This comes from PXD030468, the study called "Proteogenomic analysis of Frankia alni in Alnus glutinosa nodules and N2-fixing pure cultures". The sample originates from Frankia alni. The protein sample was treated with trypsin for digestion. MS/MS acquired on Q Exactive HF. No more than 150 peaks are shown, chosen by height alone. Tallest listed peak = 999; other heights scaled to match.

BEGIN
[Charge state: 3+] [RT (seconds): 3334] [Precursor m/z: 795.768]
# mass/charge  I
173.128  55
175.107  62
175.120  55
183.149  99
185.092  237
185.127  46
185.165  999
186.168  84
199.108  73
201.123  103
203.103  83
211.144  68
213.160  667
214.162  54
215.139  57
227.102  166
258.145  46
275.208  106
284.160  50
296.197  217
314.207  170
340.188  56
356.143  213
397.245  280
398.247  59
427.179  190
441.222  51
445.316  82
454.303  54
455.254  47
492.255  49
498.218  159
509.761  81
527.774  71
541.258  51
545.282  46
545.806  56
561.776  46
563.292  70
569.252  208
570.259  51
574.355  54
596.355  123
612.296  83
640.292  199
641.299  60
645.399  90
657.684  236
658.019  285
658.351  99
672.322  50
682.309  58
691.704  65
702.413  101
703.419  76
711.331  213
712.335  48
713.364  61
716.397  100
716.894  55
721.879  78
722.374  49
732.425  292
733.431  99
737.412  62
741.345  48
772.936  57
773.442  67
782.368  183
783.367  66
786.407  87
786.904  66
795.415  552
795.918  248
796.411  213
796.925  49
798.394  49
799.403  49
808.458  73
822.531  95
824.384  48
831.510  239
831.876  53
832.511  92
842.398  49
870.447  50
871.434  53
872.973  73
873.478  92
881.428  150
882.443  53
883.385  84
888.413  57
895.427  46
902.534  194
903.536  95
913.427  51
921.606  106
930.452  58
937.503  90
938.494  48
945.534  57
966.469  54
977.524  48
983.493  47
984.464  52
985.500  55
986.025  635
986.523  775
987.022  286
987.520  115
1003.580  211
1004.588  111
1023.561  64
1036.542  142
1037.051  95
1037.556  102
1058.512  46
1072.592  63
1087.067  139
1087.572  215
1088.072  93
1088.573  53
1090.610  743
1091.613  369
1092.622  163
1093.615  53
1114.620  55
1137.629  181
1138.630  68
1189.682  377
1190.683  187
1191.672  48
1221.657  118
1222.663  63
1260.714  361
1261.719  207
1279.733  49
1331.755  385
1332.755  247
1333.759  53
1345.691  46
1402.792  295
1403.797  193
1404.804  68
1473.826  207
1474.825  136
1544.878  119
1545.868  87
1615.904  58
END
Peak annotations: 185.165 = a2 | 986.523 = y21^2 isotope | 1090.610 = y11 | 213.160 = b2 | 986.025 = y21^2 | 1331.755 = y14 | 1189.682 = y12 | 1091.613 = y11 isotope | 1260.714 = y13 | 1402.792 = y15 | 732.425 = y7 | 987.022 = y21^2 2nd isotope | 397.245 = b4-H2O | 1332.755 = y14 isotope | 185.092 = int. TT-H2O | 296.197 = b3-H2O | 1087.572 = y23^2 isotope | 356.143 = int. PEE | 1003.580 = y10 | 1473.826 = y16 | 1261.719 = y13 isotope | 902.534 = y9 | 1403.797 = y15 isotope | 1190.683 = y12 isotope | 314.207 = b3 | 227.102 = int. PE | 1092.622 = y11 2nd isotope | 498.218 = int. PEEAA | 1036.542 = y22^2 | 1087.067 = y23^2 | 1474.825 = y16 isotope | 1544.878 = y17 | 987.520 = y21^2 3rd isotope | 1004.588 = y10 isotope | 275.208 = y2 | 201.123 = int. VT | 1037.556 = y22^2 2nd isotope | 733.431 = y7 isotope | 903.536 = y9 isotope | 1037.051 = y22^2 isotope | 1088.072 = y23^2 2nd isotope | 873.478 = y19^2 isotope | 937.503 = y20^2 | 645.399 = y6 | 1545.868 = y17 isotope | 186.168 = a2 isotope | 203.103 = int. TT | 445.316 = y4 | 808.458 = y18^2 | 872.973 = y19^2 | 199.108 = int. TP | 1404.804 = y15 2nd isotope | 773.442 = y17^2 isotope | 1072.592 = y11-H2O | 737.412 = y16^2 | 175.107 = int. TT-CO | 398.247 = b4-H2O isotope | 1615.904 = y18 | 772.936 = y17^2 | 545.806 = y11^2 | 173.128 = int. VT-CO | 214.162 = b2 isotope | 574.355 = y5 | 1088.573 = y23^2 3rd isotope | 1333.759 = y14 2nd isotope | 977.524 = y21-NH3^2 | 983.493 = b10 | 258.145 = int. AVS
Sequence: IVTTPEEAAAAAAVSTAVSAEAVKK (high)
Calculated mass: 2384.2799 Da; Backbone bonds with an ion: 20 of 24; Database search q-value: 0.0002; Source protein: 2-oxoglutarate dehydrogenase, E1 component (SucA) (sucA, Q0RD67); Protein's organism: Frankia alni; Measured neutral mass: 2384.282 Da; Order taken from the database: I1-V2, A17-V18, A22-V23